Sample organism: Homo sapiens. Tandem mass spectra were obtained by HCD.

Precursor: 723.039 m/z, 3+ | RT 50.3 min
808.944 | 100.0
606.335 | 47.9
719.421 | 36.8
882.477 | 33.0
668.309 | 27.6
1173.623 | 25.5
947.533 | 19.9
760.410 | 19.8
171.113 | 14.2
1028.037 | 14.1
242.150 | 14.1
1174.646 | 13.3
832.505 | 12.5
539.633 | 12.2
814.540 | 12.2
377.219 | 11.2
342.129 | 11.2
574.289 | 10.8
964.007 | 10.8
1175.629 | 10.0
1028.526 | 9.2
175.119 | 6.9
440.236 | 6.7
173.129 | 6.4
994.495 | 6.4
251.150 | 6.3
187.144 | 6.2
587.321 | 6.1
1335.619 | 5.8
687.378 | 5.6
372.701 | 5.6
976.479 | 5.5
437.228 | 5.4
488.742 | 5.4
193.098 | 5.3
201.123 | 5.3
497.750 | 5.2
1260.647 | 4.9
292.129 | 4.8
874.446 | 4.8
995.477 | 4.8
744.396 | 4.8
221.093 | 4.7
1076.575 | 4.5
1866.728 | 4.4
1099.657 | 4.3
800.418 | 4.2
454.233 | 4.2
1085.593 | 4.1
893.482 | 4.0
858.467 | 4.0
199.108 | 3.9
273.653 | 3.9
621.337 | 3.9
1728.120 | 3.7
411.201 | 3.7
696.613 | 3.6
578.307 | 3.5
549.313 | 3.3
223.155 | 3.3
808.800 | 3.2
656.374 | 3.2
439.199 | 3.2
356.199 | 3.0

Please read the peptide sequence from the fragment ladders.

The precursor appears at m/z 723.039 with charge 3+; its neutral mass is 2166.095 Da.

The y series is read from the C-terminus and starts from water plus a proton (19.018):
y1 175.119: +156.101 = R
y? 549.313: +374.194 = a gap (residues unknown)
y? 606.335: +57.022 = G
y? 719.421: +113.086 = L/I
y? 832.505: +113.084 = L/I
y? 947.533: +115.028 = D
y? 1076.575: +129.042 = E
y? 1173.623: +97.048 = P
Remaining mass between the last y ion and MH+: 993.48 = a gap (residues unknown)

The b-ion series, read from the N-terminus, with a start of 1.007 (one proton):
b2 251.150: +250.143 = tentatively H + L/I, order unknown
b3 437.228: +186.078 = W
b4 574.289: +137.061 = H
b5 687.378: +113.089 = L/I
b6 744.396: +57.018 = G
b8 994.495: +250.099 = tentatively S + Y, order unknown
b? 1335.619: +341.124 = a gap (residues unknown)

Partial sequence: [250.143]WHLG[250.099]PEDLLG[374.194]R. Leu and Ile weigh the same, so both are written L.

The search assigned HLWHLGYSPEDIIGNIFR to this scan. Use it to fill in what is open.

Gap 250.143 -> HL (250.143)
Gap 250.099 -> YS (250.095)
Gap 374.194 -> NIF (374.195)
Whole peptide: calculated 2166.101 Da, measured 2166.095.

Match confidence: 99%
Ions assigned:
  175.12 y1+ +R
  549.31 y4+ +NIF
  606.34 y5+ +G
  719.42 y6+ +I
  832.51 y7+ +I
  947.53 y8+ +D
  1076.58 y9+ +E
  1173.62 y10+ +P
  587.32 y10++
  251.15 b2+ +HL
  437.23 b3+ +W
  574.29 b4+ +H
  687.38 b5+ +L
  744.40 b6+ +G
  372.70 b6++
  454.23 b7++ +Y
  994.50 b8+ +S
  497.75 b8++
  1335.62 b11+ +PED
  668.31 b11++
  578.31 y10-H2O++
  976.48 b8-H2O+
  488.74 b8-H2O++
  223.16 a2+
  171.11 internal LG
  193.10 internal GY-CO
  221.09 internal GY
  342.13 internal PED